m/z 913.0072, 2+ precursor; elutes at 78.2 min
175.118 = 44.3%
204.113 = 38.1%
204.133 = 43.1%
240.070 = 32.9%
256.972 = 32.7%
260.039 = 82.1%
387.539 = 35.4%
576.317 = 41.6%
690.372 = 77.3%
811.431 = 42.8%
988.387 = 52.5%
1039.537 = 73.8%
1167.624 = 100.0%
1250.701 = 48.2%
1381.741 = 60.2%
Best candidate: AASTLTIKDLHVEIEGK (highly likely, 90%)
Modified residues: none; Molecular formula: C80H137N21O27; Mass error: +0.3 ppm; Intensity explained: 60%; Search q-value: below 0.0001; Protein: YurY (BATR1942_14270, A0ABN3ZCF9); Protein's organism: Bacillus atrophaeus; Observed mass: 1824.000 Da; Order not fixed by the main ion series: A1-L5, T6-I7, D9-L10, I14-E15, G16-K17
Interpreted peaks: y10 (1167.62), b13++ (690.37), y9 (1039.54), y12 (1381.74), b12 (1250.70), y2 (204.13), y7 (811.43), b11++ (576.32)

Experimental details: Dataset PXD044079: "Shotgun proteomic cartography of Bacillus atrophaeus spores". Biological source: Bacillus atrophaeus ATCC 9372. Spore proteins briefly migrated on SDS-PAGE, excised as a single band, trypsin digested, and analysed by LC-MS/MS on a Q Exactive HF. Sample details: strain: ATCC 9372; material: spores; extract: SDS-PAGE single band, trypsin digest. Digestion protease: trypsin. Source instrument: Q Exactive HF.